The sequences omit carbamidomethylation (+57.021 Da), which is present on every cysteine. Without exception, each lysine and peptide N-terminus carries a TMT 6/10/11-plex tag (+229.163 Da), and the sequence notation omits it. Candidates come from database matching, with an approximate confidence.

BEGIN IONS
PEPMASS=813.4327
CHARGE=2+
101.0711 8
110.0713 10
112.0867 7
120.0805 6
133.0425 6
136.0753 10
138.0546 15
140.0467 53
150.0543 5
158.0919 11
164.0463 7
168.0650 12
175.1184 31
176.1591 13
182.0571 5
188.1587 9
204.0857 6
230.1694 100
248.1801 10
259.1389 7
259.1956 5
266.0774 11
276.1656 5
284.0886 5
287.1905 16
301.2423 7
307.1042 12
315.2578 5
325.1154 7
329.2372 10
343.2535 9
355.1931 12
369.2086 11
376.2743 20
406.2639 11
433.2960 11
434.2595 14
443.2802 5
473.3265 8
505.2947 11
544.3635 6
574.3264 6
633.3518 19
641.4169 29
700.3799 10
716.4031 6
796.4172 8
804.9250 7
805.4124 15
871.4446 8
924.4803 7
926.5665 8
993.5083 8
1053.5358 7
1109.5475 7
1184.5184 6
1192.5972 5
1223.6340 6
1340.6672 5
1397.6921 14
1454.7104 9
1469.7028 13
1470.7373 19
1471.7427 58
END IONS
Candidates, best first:
* GFAQYQQGIQTR, high
Share of listed intensity explained: 38%
Bond coverage: 10 of 11
Taxon: Nematostella vectensis
Measured neutral mass: 1624.851 Da
Order taken from the database: I9-Q10
Peaks accounted for: 101.0711 Imm-Q | 112.0867 Imm-R-NH3 | 120.0805 Imm-F | 136.0753 Imm-Y | 158.0919 y1-NH3 | 175.1184 y1 | 230.1694 whole tag | 259.1389 y2-NH3 | 259.1956 a1 | 276.1656 y2 | 287.1905 b1 | 406.2639 a2 | 434.2595 b2 | 505.2947 b3 | 574.3264 y5 | 633.3518 b4 | 796.4172 b5 | 804.9250 prec-NH3++ | 924.4803 b6 | 993.5083 y8 | 1109.5475 b8 | 1192.5972 y10

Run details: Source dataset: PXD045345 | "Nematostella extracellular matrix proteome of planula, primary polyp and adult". Sample source (organism): Nematostella vectensis. Sample conditions: material: decellularized mesoglea (extracellular matrix). Proteolytic enzyme: trypsin. Measurements were performed with Q Exactive as the instrument.